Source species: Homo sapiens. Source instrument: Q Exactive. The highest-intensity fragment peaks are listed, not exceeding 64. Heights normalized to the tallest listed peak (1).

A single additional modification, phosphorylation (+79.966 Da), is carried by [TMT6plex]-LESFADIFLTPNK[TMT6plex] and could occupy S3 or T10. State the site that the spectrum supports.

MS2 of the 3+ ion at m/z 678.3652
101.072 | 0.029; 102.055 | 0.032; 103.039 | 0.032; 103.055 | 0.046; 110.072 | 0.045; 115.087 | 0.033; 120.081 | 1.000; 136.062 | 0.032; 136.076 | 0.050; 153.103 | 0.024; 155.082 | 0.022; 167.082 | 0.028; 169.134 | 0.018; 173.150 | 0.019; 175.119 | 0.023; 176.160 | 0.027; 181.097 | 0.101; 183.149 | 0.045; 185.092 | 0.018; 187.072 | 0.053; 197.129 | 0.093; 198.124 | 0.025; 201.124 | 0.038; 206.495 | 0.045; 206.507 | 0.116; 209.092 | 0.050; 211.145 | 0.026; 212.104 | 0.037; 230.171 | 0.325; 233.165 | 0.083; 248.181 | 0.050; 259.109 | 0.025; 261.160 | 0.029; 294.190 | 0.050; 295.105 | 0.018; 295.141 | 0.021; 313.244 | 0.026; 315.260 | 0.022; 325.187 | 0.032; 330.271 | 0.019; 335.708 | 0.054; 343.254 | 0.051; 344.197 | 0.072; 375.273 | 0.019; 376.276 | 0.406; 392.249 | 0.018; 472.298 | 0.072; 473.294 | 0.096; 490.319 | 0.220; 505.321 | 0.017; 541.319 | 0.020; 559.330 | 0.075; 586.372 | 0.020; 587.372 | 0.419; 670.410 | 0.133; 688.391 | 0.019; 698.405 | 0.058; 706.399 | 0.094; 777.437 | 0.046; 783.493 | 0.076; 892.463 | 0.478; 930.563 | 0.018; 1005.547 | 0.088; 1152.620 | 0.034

A modification at T10 accounts for b4 at 706.399, b6 at 892.463 and b7 at 1005.547, whereas one at S3 does not. It sits on T10: [TMT6plex]-LESFADIFLT[Phospho]PNK[TMT6plex].

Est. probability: 0.99
Fragment annotation: 102.055 [imm E] | 120.081 [imm F] | 187.072 [internal-AD] | 212.104 [internal-PN] | 230.171 [cleaved tag] | 233.165 [internal-IF-CO] | 261.160 [internal-IF] | 294.190 [y3(2+)] | 295.105 [internal-LT[Phospho]] | 315.260 [a1] | 335.708 [y4-H3PO4(2+)] | 343.254 [b1] | 376.276 [y1] | 392.249 [y5-H3PO4(2+)] | 472.298 [b2] | 473.294 [y2-NH3] | 490.319 [y2] | 541.319 [b3-H2O] | 559.330 [b3] | 587.372 [y3] | 670.410 [y4-H3PO4] | 688.391 [b4-H2O] | 706.399 [b4] | 777.437 [b5] | 783.493 [y5-H3PO4] | 892.463 [b6] | 930.563 [y6-H3PO4] | 1005.547 [b7] | 1152.620 [b8]